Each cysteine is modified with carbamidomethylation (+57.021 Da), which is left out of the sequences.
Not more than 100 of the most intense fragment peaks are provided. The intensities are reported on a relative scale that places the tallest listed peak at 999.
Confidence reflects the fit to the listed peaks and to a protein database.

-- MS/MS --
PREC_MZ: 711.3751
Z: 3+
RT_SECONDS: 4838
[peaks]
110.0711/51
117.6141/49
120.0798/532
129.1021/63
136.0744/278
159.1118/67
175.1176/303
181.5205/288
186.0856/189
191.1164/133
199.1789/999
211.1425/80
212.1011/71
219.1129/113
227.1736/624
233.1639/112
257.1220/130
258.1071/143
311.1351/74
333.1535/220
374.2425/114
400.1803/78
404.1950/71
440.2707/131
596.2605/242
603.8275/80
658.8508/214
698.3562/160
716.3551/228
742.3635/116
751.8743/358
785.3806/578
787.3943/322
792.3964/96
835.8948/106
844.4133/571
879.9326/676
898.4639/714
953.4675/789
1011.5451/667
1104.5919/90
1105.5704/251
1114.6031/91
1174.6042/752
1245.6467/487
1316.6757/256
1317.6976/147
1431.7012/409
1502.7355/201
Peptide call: LLFANAADAAYLLSEEHKR (0.99)
Modified residues: none; Chemical formula: C96H150N26O29; Precursor error: -1.3 ppm; Bonds covered: 15 of 18; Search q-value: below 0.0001; From protein: Transmembrane protein (TGME49_226710, S8F0Z6); Residues: 254-272; Measured neutral mass: 2131.103 Da
Assignments: 110.0711: H immonium | 120.0798: F immonium | 136.0744: Y immonium | 175.1176: y1 | 186.0856: internal AN | 199.1789: a2 | 227.1736: b2 | 257.1220: internal ANA | 258.1071: internal AAD | 333.1535: internal FAN | 374.2425: b3 | 440.2707: y3 | 658.8508: y11^2 | 698.3562: y5 | 716.3551: y12^2 | 751.8743: y13^2 | 785.3806: y6 | 787.3943: y14^2 | 835.8948: y15-NH3^2 | 844.4133: y15^2 | 879.9326: y16^2 | 898.4639: y7 | 953.4675: y17^2 | 1011.5451: y8 | 1174.6042: y9 | 1245.6467: y10 | 1316.6757: y11 | 1431.7012: y12 | 1502.7355: y13

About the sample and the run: The specimen is from Toxoplasma gondii ME49. The proteins underwent trypsin digestion. Note that the instrument was Orbitrap Eclipse.